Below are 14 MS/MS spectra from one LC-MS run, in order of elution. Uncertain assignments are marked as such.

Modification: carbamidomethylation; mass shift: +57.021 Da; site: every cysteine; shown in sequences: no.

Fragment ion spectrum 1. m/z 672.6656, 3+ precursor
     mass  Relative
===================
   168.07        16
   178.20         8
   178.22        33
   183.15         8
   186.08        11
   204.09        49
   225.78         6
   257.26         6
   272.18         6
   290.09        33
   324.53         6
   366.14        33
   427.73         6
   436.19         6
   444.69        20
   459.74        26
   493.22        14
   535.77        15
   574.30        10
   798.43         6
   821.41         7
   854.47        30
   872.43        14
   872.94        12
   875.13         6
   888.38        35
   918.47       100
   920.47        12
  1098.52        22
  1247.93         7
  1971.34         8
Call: SGQSEDRQPLPGQQM[+15.9949]TLK
Probability: 90%
Molecular formula: C82H138N26O31S
Bond coverage: 5 of 17
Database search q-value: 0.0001
Precursor neutral mass: 2014.975 Da
Peak assignments: 918.47: y8, 888.38: b8, 854.47: y8-CH4SO, 459.74: y8++, 1098.52: b10, 444.69: b8++, 872.43: y15++, 493.22: b9++, 821.41: y7

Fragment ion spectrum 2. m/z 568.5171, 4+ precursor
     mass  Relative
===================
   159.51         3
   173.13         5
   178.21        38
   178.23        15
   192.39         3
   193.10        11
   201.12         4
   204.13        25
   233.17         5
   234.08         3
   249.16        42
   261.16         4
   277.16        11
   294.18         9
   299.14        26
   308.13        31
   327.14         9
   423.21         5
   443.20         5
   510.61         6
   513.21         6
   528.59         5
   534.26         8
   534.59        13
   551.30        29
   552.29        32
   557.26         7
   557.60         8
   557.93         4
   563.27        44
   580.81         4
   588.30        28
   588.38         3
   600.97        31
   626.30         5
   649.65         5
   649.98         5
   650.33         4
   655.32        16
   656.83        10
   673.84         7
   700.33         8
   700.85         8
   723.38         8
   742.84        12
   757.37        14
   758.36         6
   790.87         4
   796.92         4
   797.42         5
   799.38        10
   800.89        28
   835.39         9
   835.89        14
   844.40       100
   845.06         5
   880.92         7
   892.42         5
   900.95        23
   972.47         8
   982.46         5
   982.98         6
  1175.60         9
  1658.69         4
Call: SGYYLSSNSHPLRTTCQDGK
Probability: 90%
Molecular formula: C95H147N29O34S
Bond coverage: 8 of 19
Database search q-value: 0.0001
Precursor neutral mass: 2270.039 Da
Peak assignments: 844.40: y15++, 563.27: y15+++, 249.16: internal YL-CO, 600.97: y16+++, 308.13: b3, 588.30: y10++, 800.89: y14++, 299.14: internal YY-CO, 204.13: y2, 900.95: y16++, 655.32: y17+++, 757.37: y13++, 835.89: y15-NH3++, 277.16: internal YL, 656.83: y11++, 1175.60: y10, 327.14: internal YY, 835.39: y15-H2O++, 534.26: y14+++, 173.13: internal LS-CO, 892.42: y16-NH3++, 982.46: y17++, 201.12: internal LS

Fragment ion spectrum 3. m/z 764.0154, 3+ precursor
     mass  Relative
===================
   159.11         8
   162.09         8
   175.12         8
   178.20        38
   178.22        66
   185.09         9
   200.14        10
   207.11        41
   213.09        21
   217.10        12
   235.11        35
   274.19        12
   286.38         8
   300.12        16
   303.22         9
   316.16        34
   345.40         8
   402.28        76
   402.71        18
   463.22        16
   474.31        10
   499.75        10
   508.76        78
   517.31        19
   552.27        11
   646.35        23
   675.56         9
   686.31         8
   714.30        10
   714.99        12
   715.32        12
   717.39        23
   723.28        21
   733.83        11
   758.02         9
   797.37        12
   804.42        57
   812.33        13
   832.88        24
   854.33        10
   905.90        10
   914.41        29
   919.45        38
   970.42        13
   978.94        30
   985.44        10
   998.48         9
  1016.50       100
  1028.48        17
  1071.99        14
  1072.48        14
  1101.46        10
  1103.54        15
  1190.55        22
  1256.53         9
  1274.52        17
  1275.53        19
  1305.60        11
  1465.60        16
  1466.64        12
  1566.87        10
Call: FSVEYAKCDSSPDSAEDVRK
Probability: 99%
Molecular formula: C96H148N26O37S
Bond coverage: 19 of 19
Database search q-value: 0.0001
Protein's organism: Macaca mulatta
Precursor neutral mass: 2289.024 Da
Peak assignments: 1016.50: y9, 508.76: y9++, 402.28: y3, 804.42: y7, 207.11: a2, 919.45: y8, 235.11: b2, 316.16: b3-H2O, 978.94: y17++, 914.41: y16++, 832.88: y15++, 646.35: y5, 717.39: y6, 1190.55: y11, 213.09: internal PD, 517.31: y4, 1275.53: b11 isotope, 402.71: y7++, 1274.52: b11, 1028.48: y18++, 463.22: b4, 300.12: internal SPD, 1465.60: y13, 1103.54: y10, 1072.48: b19++, 1071.99: y19++, 970.42: y17-NH3++, 714.99: y19+++, 217.10: b2-H2O, 797.37: y14++, 1305.60: y12, 552.27: y10++, 905.90: y16-NH3++, 499.75: y9-H2O++, 200.14: internal AK, 985.44: b8, 998.48: y9-H2O, 1256.53: b11-H2O, 758.02: precursor-H2O+++, 185.09: internal SP, 303.22: y2, 686.31: b12++

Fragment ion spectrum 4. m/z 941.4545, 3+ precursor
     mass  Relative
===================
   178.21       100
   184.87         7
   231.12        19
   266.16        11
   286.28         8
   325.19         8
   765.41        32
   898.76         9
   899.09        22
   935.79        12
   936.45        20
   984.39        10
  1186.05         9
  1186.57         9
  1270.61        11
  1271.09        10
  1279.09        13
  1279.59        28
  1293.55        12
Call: KHWNECEPPDSRRPSEIVIGQCK
Probability: 60%
Precursor neutral mass: 2821.342 Da
Peak assignments: 765.41: y13++, 1279.59: y21++ isotope, 1279.09: y21++, 266.16: b2, 984.39: b7, 1186.05: y20++

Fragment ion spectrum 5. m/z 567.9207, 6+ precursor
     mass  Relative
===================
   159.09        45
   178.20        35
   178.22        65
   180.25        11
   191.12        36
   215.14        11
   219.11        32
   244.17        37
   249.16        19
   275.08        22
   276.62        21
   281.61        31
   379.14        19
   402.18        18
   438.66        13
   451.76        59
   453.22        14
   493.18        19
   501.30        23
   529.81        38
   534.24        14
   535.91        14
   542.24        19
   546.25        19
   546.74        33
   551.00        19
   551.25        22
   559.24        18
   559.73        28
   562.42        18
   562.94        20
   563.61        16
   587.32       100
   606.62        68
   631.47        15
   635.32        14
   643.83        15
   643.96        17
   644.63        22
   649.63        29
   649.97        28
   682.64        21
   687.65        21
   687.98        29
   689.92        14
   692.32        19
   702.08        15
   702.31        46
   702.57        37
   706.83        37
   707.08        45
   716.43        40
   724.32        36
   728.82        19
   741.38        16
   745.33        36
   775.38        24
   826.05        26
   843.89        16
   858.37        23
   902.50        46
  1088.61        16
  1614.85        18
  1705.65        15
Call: FACNSGYKIEGDNEMHCSEDGVWSKEKPK
Probability: 99%
Molecular formula: C144H216N40O50S3
Bond coverage: 14 of 28
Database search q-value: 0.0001
Precursor neutral mass: 3401.481 Da
Peak assignments: 587.32: y10++, 606.62: y15+++, 451.76: y7++, 902.50: y7, 159.09: Imm-W, 716.43: y6, 529.81: y9++, 244.17: y2, 191.12: a2, 219.11: b2, 649.63: y16+++, 775.38: y13++, 501.30: y4, 687.65: y17+++, 562.94: y14+++, 379.14: b3, 493.18: b4, 728.82: b13++, 843.89: y14++

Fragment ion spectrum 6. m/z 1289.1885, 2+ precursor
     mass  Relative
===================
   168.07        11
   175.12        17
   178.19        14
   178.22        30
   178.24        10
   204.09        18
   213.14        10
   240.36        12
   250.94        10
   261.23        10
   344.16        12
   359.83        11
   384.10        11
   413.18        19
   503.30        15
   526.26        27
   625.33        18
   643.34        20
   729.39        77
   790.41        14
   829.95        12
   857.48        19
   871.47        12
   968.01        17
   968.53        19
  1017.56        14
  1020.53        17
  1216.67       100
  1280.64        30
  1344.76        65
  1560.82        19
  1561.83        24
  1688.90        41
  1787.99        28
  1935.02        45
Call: NTQSLVFVQTDKPVYKPEQTVR
Probability: 98%
Molecular formula: C115H185N31O36
Bond coverage: 13 of 21
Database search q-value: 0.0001
Protein's organism: Macaca mulatta
Precursor neutral mass: 2576.362 Da
Peak assignments: 1216.67: y10, 729.39: y6, 1344.76: y11, 1935.02: y16, 1688.90: y14, 1787.99: y15, 526.26: b5-H2O, 1561.83: y13 isotope, 643.34: b6, 413.18: b4-H2O, 857.48: y7, 1560.82: y13, 625.33: b6-H2O, 175.12: y1, 1020.53: y8, 968.01: y16++, 503.30: y4, 790.41: b7, 1017.56: y17++, 344.16: b3, 871.47: b8-H2O

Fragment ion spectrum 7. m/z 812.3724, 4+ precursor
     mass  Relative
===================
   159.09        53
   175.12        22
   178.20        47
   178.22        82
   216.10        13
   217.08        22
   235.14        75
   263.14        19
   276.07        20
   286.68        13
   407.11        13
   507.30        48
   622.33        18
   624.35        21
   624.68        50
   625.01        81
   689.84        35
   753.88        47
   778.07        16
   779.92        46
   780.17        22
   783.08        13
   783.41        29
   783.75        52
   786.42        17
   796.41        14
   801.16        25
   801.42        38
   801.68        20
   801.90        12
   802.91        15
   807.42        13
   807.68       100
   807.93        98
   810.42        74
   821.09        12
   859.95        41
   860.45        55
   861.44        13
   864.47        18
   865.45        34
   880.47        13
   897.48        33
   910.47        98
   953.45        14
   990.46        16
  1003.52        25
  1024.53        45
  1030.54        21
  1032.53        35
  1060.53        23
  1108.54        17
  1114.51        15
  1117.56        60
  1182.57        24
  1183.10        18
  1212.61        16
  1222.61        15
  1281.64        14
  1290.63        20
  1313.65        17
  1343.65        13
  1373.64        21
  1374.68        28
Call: VYCDMNTENGGWTVIQNRQDGSVDFGRK
Probability: 90%
Molecular formula: C136H208N42O47S2
Bond coverage: 13 of 27
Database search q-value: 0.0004
Precursor neutral mass: 3245.460 Da
Peak assignments: 910.47: y16++, 235.14: a2, 810.42: y14++, 1117.56: y20++, 860.45: y15++ isotope, 159.09: Imm-W, 507.30: y4, 753.88: y13++, 859.95: y15++, 801.42: y14-H2O++, 689.84: y12++, 865.45: y8, 1003.52: y17++, 1060.53: y19++, 263.14: b2, 622.33: y5, 1108.54: y10, 407.11: internal CDM, 801.90: y14-NH3++

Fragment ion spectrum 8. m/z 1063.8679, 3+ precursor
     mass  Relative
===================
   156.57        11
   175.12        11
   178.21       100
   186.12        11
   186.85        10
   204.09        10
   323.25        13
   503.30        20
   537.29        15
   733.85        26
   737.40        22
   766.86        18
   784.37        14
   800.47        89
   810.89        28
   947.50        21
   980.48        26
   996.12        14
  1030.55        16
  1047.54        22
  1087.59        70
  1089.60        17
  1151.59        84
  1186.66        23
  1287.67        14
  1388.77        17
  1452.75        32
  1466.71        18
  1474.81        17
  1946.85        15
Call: HQGTITVNEEGTQATAVTTVGFM[+15.9949]PLSTQVR
Probability: 90%
Molecular formula: C135H221N39O48S
Bond coverage: 11 of 29
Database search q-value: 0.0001
Protein's organism: Macaca mulatta
Precursor neutral mass: 3188.582 Da
Peak assignments: 800.47: y7, 1151.59: y10, 1087.59: y10-CH4SO, 1452.75: y13, 810.89: b16-H2O++, 733.85: b14++, 980.48: b9, 1186.66: y11-CH4SO, 737.40: b7, 947.50: y8, 503.30: y4, 1466.71: b14, 537.29: b5, 784.37: b15++, 175.12: y1, 204.09: b4-NH3++

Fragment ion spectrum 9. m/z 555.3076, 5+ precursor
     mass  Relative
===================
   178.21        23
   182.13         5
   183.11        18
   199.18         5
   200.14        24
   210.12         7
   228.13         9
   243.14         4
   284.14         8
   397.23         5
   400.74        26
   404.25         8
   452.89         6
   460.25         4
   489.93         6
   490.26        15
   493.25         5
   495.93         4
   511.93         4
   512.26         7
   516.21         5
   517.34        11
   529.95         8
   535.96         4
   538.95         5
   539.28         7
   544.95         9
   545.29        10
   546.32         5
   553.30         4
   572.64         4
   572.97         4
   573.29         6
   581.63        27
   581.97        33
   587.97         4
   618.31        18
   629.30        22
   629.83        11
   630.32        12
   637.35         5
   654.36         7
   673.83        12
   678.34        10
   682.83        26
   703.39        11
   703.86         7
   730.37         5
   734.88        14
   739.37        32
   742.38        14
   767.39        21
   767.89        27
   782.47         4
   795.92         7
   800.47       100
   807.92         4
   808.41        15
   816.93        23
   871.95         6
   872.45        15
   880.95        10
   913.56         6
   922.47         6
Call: QVPAHARDFHVNLFQVLPWLKEK
Probability: 90%
Molecular formula: C131H198N36O31
Bond coverage: 9 of 22
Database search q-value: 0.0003
Precursor neutral mass: 2771.502 Da
Peak assignments: 800.47: y6, 400.74: y6++, 200.14: a2, 816.93: b14++, 872.45: b15-NH3++, 808.41: b14-NH3++, 734.88: b13-NH3++, 629.83: b11++, 517.34: y4, 880.95: b15++, 545.29: b14+++ isotope, 678.34: b12-NH3++, 228.13: b2, 544.95: b14+++, 284.14: internal PW, 404.25: y3, 654.36: internal PWLKE, 210.12: b2-H2O, 871.95: b15-H2O++, 913.56: y7, 397.23: internal LPW, 807.92: b14-H2O++, 782.47: y6-H2O, 495.93: b13+++

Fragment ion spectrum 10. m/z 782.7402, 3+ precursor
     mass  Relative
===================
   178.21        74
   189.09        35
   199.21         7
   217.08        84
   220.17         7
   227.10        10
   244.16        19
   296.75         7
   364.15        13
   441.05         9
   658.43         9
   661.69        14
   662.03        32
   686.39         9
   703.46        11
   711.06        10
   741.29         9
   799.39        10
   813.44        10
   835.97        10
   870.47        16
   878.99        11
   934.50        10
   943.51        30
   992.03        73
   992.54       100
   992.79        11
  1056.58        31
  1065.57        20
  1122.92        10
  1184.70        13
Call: SEFPESWLWKIEELKEAPK
Probability: 90%
Molecular formula: C111H164N24O32
Bond coverage: 7 of 18
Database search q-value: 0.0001
Precursor neutral mass: 2345.199 Da
Peak assignments: 992.54: y16++ isotope, 217.08: b2, 992.03: y16++, 189.09: a2, 662.03: y16+++ isotope, 1056.58: y9, 943.51: y8, 1065.57: y17++, 244.16: y2, 870.47: y14-NH3++, 661.69: y16+++, 1184.70: y10, 364.15: b3, 878.99: y14++, 934.50: y15-H2O++, 227.10: internal PE

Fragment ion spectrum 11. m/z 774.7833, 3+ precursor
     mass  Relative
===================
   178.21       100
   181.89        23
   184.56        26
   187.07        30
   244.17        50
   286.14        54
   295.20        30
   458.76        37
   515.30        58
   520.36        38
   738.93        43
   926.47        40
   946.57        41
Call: FGTKVVHFIYIAVLSQKFPK
Probability: 60%
Precursor neutral mass: 2321.328 Da
Peak assignments: 515.30: b9++, 244.17: y2, 946.57: y8, 458.76: b8++

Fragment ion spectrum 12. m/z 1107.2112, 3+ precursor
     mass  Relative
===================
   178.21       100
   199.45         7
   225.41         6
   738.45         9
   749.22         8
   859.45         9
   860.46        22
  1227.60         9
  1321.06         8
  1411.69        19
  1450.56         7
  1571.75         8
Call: GGSFRLLQEGQALEYVCPSGFYPYPVQTR
Probability: 60%
Precursor neutral mass: 3318.612 Da
Peak assignments: 860.46: y7, 1411.69: y12, 1227.60: y10, 1571.75: y13

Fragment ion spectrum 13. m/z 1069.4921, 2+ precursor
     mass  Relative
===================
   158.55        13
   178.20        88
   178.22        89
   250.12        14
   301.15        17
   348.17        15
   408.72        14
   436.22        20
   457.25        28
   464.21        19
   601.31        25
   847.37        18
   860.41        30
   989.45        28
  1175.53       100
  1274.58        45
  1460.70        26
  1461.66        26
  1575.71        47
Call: VSNYVDWVWEQMGSPQGR
Probability: 99%
Molecular formula: C95H136N26O29S
Bond coverage: 10 of 17
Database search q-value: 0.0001
Precursor neutral mass: 2136.970 Da
Peak assignments: 1175.53: y10, 1575.71: y13, 1274.58: y11, 860.41: y8, 989.45: y9, 457.25: y4, 1460.70: y12, 601.31: y6, 436.22: a4, 464.21: b4, 847.37: b7-NH3, 301.15: b3

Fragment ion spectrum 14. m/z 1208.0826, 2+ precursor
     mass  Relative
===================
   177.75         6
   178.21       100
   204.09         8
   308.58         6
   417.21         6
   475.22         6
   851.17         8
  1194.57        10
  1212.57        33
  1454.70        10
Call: FPETLMEIEIPIVDHDTCQK
Probability: 60%
Precursor neutral mass: 2414.151 Da
Peak assignments: 1212.57: y10, 1194.57: y10-H2O, 1454.70: y12, 475.22: b4

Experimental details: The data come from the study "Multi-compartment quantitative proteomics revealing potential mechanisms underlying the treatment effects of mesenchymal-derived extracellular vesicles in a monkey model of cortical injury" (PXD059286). Species sampled: Macaca mulatta. Aged female rhesus monkeys received a cortical injury to the hand area of primary motor cortex and were given intravenous vehicle (PBS) or mesenchymal stromal cell-derived extracellular vesicles; brain tissue, CSF and plasma proteomes were profiled over time. These runs are depleted plasma collected 14 days after injury, before the second infusion, from six monkeys. Sample conditions: material: depleted plasma; health: cortical injury of primary motor cortex; time: 14 days after injury (before second infusion). Proteins were digested with trypsin. Acquired on Orbitrap Fusion Lumos with HCD.